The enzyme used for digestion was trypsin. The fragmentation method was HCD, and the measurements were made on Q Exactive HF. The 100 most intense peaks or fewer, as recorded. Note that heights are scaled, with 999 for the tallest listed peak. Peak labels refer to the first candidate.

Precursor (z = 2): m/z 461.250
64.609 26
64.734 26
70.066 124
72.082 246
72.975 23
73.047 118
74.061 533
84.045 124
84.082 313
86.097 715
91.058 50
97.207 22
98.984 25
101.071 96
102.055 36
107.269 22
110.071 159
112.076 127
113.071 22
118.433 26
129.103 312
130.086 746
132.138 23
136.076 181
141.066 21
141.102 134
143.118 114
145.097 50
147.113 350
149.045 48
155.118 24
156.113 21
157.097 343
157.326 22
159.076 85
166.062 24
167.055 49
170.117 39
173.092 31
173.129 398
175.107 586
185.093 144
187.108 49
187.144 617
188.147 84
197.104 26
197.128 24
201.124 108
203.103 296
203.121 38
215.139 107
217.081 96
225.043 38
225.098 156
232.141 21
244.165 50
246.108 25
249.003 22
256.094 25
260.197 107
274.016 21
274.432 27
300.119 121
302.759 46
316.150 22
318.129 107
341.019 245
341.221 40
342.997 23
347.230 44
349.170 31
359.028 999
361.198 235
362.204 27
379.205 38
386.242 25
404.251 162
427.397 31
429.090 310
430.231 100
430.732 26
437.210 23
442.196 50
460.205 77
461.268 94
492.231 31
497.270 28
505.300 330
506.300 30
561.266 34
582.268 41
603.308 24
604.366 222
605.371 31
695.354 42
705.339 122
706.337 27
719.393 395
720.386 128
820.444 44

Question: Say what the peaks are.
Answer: 147.113 (y(1)), 260.197 (y(2)), 347.230 (y(3)), 404.251 (y(4)), 505.300 (y(5)), 604.366 (y(6)), 820.444 (y(8)), 318.129 (b(3)), 129.103 (y(1)-18), 130.086 (y(1)-17), 386.242 (y(4)-18), 300.119 (b(3)-18), 74.061 (a(1)), 246.108 (internal TGS), 316.150 (internal SEV), 72.082 (imm V), 84.045 (imm E-18), 84.082 (imm K-17), 86.097 (imm L/I), 102.055 (imm E), 506.300 (y(5) isotope), 605.371 (y(6) isotope)

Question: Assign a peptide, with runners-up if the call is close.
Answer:
  TSEVTGSLK, 99%

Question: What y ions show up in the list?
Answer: y1, y2, y3, y4, y5, y6 and y8.